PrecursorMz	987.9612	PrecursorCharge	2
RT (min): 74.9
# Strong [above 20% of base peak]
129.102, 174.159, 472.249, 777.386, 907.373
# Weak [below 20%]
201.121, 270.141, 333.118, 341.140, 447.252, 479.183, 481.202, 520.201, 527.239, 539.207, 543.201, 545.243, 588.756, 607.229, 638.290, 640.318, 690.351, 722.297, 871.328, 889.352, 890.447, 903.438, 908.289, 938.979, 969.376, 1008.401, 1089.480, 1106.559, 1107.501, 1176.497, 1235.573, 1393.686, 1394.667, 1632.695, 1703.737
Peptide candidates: {"M(ox)SGDLSSNVTVSVTSSTISS": "high"}
PTMs: oxidation on M1 | Share of listed intensity explained: 17% | Backbone bonds with an ion: 6 of 19 | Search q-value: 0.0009 | From protein: Keratin, type II cytoskeletal 2 epidermal (KRT2, P35908) | Location: 491-510 | Species: Homo sapiens | Cleavage: one end was not made by the enzyme | Stretches of unproven order: M1-L5, S7-V9, S12-T14, S15-S20
Explained peaks:
| m/z | ion |
|---|---|
| 907.37 | b9+ |
| 1107.50 | b11+ |
| 1089.48 | b11-H2O+ |
| 889.35 | b9-H2O+ |
| 1394.67 | b14+ |
| 520.20 | b5+ |
| 1176.50 | b12-H2O+ |
| 1008.40 | b10+ |
| 607.23 | b6+ |

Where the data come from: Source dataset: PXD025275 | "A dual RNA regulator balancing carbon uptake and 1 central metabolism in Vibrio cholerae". Sampled organism(s): Vibrio cholerae O1 biovar El Tor str. N16961. Recorded for this sample: material: cell lysate immunoprecipitate; genotype: wild type with empty vector control; treatment: anti-FLAG pull-down; medium: LB; time: mid-log phase. The digest was prepared with trypsin. For these measurements the instrument was Q Exactive Plus and fragmentation was done by HCD.